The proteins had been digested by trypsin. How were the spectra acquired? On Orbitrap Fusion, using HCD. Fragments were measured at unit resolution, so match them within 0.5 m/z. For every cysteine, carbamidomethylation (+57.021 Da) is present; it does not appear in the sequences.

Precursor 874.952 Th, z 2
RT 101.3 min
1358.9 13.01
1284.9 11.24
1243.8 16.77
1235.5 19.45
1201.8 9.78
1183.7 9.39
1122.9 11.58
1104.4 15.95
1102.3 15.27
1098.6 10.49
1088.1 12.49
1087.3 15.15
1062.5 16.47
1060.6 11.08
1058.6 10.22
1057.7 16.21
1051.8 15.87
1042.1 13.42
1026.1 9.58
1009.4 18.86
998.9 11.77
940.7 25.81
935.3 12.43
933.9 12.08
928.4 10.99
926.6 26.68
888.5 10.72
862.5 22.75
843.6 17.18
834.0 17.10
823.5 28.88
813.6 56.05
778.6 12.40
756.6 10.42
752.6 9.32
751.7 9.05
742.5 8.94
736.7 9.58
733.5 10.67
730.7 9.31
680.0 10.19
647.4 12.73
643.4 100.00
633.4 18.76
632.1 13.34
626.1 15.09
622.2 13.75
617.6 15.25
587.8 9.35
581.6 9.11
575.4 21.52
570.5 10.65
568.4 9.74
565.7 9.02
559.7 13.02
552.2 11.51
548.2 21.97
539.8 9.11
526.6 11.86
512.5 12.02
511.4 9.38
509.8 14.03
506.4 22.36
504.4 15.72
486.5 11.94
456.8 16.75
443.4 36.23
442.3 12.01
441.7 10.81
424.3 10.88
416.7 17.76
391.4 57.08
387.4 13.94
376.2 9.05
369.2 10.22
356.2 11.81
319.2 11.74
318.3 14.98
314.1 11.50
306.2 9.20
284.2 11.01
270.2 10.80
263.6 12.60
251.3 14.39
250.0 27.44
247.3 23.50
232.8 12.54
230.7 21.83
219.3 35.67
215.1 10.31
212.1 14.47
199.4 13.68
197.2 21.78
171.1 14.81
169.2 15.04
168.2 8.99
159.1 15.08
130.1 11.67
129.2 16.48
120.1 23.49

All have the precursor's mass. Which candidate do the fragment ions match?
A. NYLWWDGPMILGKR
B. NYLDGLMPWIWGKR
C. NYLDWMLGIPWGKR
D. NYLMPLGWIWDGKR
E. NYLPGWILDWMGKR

The peptide is NYLDWMLGIPWGKR (C). Matching the b and y ions to the spectrum gives 5 for A, 7 for B, 13 for C, 6 for D and 5 for E.

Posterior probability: 99%
Peak identities:
b3: 391.4
b4: 506.4
y5: 643.4
y11++: 680.0
y12++: 736.7
y6: 756.6
y7: 813.6
b6: 823.5
y8: 926.6
y9: 1057.7
y9 iso1: 1058.6
y10: 1243.8
y11: 1358.9